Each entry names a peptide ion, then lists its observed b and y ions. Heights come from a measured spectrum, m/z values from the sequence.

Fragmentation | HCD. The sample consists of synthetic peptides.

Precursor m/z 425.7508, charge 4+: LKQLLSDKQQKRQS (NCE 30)
106.050 10 y1
242.186 60 b2
339.853 10 y8+++
368.863 50 y9+++
370.245 110 b3
387.714 20 y6++
390.210 60 y3
399.740 20 b7++
406.558 30 y10+++
444.253 10 y11+++
451.762 250 y7++
483.329 160 b4
486.939 10 y12+++
509.275 190 y8++
518.305 80 y4
529.637 220 y13+++
532.318 40 b13+++
552.791 999 y9++
609.333 220 y10++
646.363 80 y5
665.875 100 y11++
729.905 50 y12++
774.422 70 y6
902.517 10 y7

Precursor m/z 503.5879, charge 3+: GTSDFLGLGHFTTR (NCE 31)
159.076 330 b2
175.119 80 y1
276.167 50 y2
331.174 190 y5++
359.685 270 y6++
361.135 30 b4
377.214 170 y3
416.227 140 y7++
444.738 999 y8++
501.280 739 y9++
524.283 420 y4
574.814 420 y10++
632.328 220 y11++
661.342 240 y5
675.844 470 y12++
718.363 669 y6
831.447 160 y7
888.469 809 y8
1001.553 150 y9
1148.621 20 y10

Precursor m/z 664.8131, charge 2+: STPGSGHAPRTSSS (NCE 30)
189.087 30 b2
493.736 20 y10++
522.247 20 y11++
570.773 999 y12++
621.297 30 y13++
624.274 10 b7
634.315 80 y6
695.311 20 b8
705.353 60 y7
842.411 30 y8
899.433 20 y9
986.465 20 y10
1043.486 30 y11
1140.539 70 y12

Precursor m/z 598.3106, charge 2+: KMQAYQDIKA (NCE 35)
218.150 999 y2
260.143 103 b2
331.234 310 y3
388.201 138 b3
446.261 69 y4
459.238 138 b4
622.302 103 b5
737.383 34 y6
750.360 69 b6
808.420 69 y7
865.387 379 b7
936.479 69 y8
978.471 103 b8
1067.519 69 y9

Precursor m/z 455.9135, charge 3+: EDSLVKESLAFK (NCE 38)
147.113 999 y1
183.113 60 y3++
239.655 20 y4++
245.077 70 b2
294.181 929 y2
365.218 719 y3
401.203 160 b7++
411.740 280 y7++
461.274 80 y8++
478.302 220 y4
517.816 20 y9++
561.332 30 y10++
565.334 410 y5
672.356 20 b6
694.377 679 y6
822.472 390 y7
921.540 100 y8

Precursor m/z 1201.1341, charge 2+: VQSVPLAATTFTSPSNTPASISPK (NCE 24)
228.134 230 b2
244.166 170 y2
315.166 230 b3
331.198 420 y3
414.235 220 b4
444.282 40 y4
511.287 20 b5
531.314 70 y5
624.372 60 b6
695.409 120 b7
699.404 290 y7
766.446 100 b8
800.451 70 y8
867.493 60 b9
889.452 10 y18++
914.494 30 y9
968.541 40 b10
994.520 999 y20++
1001.526 20 y10
1044.055 60 y21++
1087.571 30 y22++
1098.579 669 y11
1115.609 40 b11
1185.611 390 y12
1216.657 50 b12
1286.659 420 y13
1303.689 40 b13
1433.727 230 y14
1534.775 190 y15
1601.817 10 b16
1635.822 260 y16
1702.865 30 b17
1706.859 190 y17
1777.897 100 y18
1890.981 20 y19
1988.033 340 y20

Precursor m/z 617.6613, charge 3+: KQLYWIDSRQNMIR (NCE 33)
175.119 280 y1
257.161 60 b2
288.203 30 y2
370.245 50 b3
419.243 20 y3
452.743 999 y7++
510.256 50 y8++
533.286 30 y4
566.798 70 y9++
659.838 190 y10++
661.345 50 y5
719.388 10 b5
741.370 280 y11++
797.912 509 y12++
861.941 290 y13++
904.478 10 y7
947.499 20 b7

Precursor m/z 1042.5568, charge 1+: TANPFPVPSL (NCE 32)
173.092 30 b2
219.134 30 y2
287.135 150 b3
316.187 999 y3
384.188 160 b4
415.255 20 y4
512.308 230 y5
531.256 100 b5
628.309 50 b6
659.376 30 y6
727.377 80 b7
756.429 100 y7
870.472 20 y8

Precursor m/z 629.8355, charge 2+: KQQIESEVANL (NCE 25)
132.102 90 y1
246.145 789 y2
257.161 60 b2
317.182 250 y3
385.219 90 b3
416.250 90 y4
422.214 220 b7++
471.748 420 b8++
498.303 210 b4
507.267 360 b9++
545.293 20 y5
564.288 170 b10++
627.346 280 b5
714.378 70 b6
843.421 809 b7
942.489 879 b8
1013.526 999 b9
1127.569 160 b10

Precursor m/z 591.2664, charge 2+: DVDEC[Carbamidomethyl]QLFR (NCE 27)
175.119 130 y1
215.103 360 b2
322.187 220 y2
330.130 150 b3
362.184 60 y5++
435.271 130 y3
459.172 40 b4
484.219 50 y7++
533.753 10 y8++
563.330 160 y4
619.203 10 b5
723.361 390 y5
747.261 10 b6
852.403 250 y6
860.345 20 b7
967.430 999 y7
1066.499 10 y8